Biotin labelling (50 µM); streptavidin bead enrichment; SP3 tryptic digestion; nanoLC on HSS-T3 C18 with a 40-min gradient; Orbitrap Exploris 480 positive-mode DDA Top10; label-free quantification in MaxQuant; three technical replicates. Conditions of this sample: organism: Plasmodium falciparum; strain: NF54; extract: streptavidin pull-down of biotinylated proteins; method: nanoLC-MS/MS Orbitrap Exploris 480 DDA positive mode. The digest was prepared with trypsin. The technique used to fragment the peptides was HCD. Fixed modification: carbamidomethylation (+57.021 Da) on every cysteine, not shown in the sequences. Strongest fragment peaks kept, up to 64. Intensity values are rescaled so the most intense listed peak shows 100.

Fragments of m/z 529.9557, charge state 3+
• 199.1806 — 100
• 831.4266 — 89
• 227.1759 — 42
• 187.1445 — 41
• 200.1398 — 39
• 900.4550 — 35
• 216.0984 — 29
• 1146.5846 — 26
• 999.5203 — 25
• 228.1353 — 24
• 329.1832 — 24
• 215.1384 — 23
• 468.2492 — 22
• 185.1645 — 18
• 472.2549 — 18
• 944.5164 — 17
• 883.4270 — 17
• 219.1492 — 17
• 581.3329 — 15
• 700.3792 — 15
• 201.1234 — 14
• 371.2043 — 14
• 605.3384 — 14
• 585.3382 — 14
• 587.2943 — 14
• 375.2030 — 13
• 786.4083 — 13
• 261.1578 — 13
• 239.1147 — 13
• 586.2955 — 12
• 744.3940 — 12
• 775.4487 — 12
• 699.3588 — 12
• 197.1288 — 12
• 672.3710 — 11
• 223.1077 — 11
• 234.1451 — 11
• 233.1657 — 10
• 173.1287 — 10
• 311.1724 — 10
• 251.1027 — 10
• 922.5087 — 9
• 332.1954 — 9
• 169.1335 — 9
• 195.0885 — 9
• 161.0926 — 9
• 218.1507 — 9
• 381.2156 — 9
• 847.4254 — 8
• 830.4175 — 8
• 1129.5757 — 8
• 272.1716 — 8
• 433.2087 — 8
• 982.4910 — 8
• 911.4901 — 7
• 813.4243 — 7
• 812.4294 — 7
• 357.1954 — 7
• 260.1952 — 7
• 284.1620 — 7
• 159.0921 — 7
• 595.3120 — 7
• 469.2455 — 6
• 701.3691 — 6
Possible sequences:
* ITNLFVNNSLTHSK (99%)
Bonds covered: 11 of 13
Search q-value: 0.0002
Observed mass: 1586.845 Da
Residues whose order the peaks leave open: I1-T2, S13-K14
Ions assigned: 187.14 is a2; 197.13 is b2-H2O; 215.14 is b2; 234.15 is y2; 284.16 is y5-H2O 2+; 311.17 is b3-H2O; 329.18 is b3; 371.20 is y3; 375.20 is internal-NLF; 472.25 is y4; 585.34 is y5; 672.37 is y6; 786.41 is y7; 883.43 is y8-NH3; 900.46 is y8; 982.49 is y9-NH3; 999.52 is y9; 1129.58 is y10-NH3; 1146.58 is y10
Probably mixed in: LLSYISYAK/2 at m/z 529.30, with 218.15 is y2; 227.18 is b2; 381.22 is y3; 468.25 is y4; 581.33 is y5; 744.39 is y6; 831.43 is y7; 911.49 is b8; 944.52 is y8